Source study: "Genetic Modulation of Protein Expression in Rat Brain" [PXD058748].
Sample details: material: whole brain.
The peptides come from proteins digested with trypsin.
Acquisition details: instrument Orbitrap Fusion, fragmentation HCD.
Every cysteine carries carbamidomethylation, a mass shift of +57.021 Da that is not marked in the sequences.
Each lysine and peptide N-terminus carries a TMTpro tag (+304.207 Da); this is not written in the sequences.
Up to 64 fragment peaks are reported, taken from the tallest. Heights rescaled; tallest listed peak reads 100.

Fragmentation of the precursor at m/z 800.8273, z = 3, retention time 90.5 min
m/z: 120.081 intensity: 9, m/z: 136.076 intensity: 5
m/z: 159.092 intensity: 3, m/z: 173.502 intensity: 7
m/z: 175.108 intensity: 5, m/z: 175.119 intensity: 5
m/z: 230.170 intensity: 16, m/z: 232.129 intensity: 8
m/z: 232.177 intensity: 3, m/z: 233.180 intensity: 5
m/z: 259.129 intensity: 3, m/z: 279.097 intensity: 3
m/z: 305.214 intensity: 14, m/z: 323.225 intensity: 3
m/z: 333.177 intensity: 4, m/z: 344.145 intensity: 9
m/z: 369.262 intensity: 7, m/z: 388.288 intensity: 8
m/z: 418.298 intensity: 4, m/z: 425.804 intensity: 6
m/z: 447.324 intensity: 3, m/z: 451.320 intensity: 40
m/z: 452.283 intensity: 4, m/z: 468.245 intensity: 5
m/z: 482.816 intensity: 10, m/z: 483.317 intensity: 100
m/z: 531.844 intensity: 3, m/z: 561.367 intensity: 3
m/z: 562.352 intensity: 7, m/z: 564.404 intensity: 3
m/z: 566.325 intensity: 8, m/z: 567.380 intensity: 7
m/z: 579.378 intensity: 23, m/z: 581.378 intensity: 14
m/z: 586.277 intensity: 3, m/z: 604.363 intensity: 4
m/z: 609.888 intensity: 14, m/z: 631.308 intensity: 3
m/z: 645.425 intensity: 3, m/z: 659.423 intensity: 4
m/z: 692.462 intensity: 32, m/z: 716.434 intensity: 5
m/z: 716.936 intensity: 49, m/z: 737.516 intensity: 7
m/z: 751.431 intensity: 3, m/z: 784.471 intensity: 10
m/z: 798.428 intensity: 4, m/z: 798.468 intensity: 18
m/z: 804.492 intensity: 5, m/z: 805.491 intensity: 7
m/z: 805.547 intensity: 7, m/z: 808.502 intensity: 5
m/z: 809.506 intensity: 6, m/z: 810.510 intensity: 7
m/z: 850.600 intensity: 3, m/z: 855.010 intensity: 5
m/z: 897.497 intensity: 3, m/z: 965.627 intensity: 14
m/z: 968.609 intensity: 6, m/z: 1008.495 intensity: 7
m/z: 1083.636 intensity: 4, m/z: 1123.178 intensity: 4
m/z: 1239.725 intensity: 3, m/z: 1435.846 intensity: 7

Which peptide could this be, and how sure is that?
KIDPVGVDYILQK
Match probability: 99%

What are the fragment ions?
136.08 imm. Y; 279.10 internal-DY; 305.21 intact tag; 369.26 b1^2; 425.80 b2^2; 451.32 y1; 468.25 internal-PVGVD; 483.32 b3^2; 531.84 b4^2; 561.37 y2-H2O; 562.35 y2-NH3; 579.38 y2; 581.38 b5^2; 609.89 b6^2; 631.31 internal-PVGVDY; 659.42 b7^2; 692.46 y3; 716.94 b8^2; 737.52 b1; 798.47 b9^2; 805.55 y4; 850.60 b2; 855.01 b10^2; 965.63 b3; 968.61 y5; 1083.64 y6; 1239.73 y8; 1435.85 y10